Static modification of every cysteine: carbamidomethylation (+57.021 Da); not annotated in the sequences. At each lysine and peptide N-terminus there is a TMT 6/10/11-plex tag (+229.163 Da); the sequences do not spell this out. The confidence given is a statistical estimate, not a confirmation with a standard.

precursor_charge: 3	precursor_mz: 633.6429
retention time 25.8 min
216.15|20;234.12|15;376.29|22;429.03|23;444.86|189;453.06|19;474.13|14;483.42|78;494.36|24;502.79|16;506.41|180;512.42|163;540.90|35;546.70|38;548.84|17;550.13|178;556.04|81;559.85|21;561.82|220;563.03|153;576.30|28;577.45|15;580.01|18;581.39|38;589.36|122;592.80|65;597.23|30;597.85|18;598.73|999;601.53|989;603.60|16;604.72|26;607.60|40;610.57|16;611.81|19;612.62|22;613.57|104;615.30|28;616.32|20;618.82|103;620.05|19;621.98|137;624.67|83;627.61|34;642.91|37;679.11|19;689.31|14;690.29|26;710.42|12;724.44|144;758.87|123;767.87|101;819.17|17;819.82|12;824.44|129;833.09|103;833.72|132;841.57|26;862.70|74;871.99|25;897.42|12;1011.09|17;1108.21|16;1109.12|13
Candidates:
1. GKEDVHCYSMQS [very strong]
Elemental formula: C74[13C]8H129N19[15N]2O26S2 | Theoretical neutral mass: 1897.9068 Da | Species: Homo sapiens | Order not fixed by the main ion series: G1-D4, H6-C7
Peaks accounted for:
216.15|20 = ?;234.12|15 = ?;376.29|22 = ?;429.03|23 = ?;444.86|189 = b4^2;453.06|19 = ?;474.13|14 = ?;483.42|78 = ?;494.36|24 = b5^2;502.79|16 = ?;506.41|180 = y8^2;512.42|163 = b9^3;540.90|35 = ?;546.70|38 = ?;548.84|17 = ?;550.13|178 = ?;556.04|81 = b10^3;559.85|21 = ?;561.82|220 = ?;563.03|153 = ?;576.30|28 = ?;577.45|15 = ?;580.01|18 = ?;581.39|38 = ?;589.36|122 = ?;592.80|65 = ?;597.23|30 = y5-H2O;597.85|18 = ?;598.73|999 = b11^3;601.53|989 = ?;603.60|16 = ?;604.72|26 = ?;607.60|40 = ?;610.57|16 = ?;611.81|19 = ?;612.62|22 = ?;613.57|104 = ?;615.30|28 = y5;616.32|20 = ?;618.82|103 = ?;620.05|19 = ?;621.98|137 = ?;624.67|83 = ?;627.61|34 = ?;642.91|37 = b7^2;679.11|19 = ?;689.31|14 = ?;690.29|26 = ?;710.42|12 = ?;724.44|144 = b8^2;758.87|123 = b9-H2O^2;767.87|101 = b9^2;819.17|17 = ?;819.82|12 = ?;824.44|129 = b10-H2O^2;833.09|103 = ?;833.72|132 = b10^2;841.57|26 = ?;862.70|74 = ?;871.99|25 = ?;897.42|12 = ?;1011.09|17 = ?;1108.21|16 = ?;1109.12|13 = ?

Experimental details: Sample species: Homo sapiens. Experimental condition: run type: fraction series; material: hiPSC-derived pancreatic endocrine cells and adult pancreatic islets (mixed in TMT pool); extract: basic pH reversed-phase peptide fraction. Enzyme: trypsin. MS/MS on Orbitrap Fusion, fragmentation by CID. Fragment masses are of low resolution, good to about 0.5 m/z.